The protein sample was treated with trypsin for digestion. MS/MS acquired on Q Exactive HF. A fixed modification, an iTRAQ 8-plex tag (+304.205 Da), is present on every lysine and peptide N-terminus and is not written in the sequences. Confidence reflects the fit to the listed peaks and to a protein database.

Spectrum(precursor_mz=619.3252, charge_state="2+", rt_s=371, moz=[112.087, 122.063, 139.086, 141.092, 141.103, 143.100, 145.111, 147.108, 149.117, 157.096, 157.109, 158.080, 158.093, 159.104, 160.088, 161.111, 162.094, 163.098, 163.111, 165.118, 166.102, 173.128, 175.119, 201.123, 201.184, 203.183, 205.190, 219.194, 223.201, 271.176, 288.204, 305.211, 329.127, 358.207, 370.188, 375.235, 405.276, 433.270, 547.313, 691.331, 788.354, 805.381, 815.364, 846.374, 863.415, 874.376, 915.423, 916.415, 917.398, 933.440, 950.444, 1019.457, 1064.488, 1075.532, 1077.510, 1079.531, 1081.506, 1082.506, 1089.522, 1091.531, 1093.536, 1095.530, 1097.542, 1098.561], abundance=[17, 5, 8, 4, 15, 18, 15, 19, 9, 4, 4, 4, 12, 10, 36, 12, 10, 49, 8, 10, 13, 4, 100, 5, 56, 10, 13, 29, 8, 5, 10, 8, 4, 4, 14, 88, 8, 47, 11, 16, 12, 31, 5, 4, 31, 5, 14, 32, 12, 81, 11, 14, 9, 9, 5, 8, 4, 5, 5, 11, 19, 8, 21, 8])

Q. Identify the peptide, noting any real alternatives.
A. QNSNDSLR
Reliability: 99%
Also possible: -

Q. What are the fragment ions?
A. 175.119 = y1, 375.235 = y3, 433.270 = b1, 805.381 = y7, 863.415 = b5, 112.087 = imm(R-NH3), 691.331 = y6, 788.354 = y7-NH3, 158.093 = y1-NH3, 950.444 = b6, 547.313 = b2, 288.204 = y2, 405.276 = a1, 305.211 = tag ion, 271.176 = y2-NH3, 201.123 = internal SL, 846.374 = b5-NH3, 157.109 = y1-H2O, 173.128 = internal SL-CO, 358.207 = y3-NH3

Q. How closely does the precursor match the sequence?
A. That is an error of -0.6 ppm, since the calculated m/z is 619.3255.

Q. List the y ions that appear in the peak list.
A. y1, y2, y3, y6 and y7.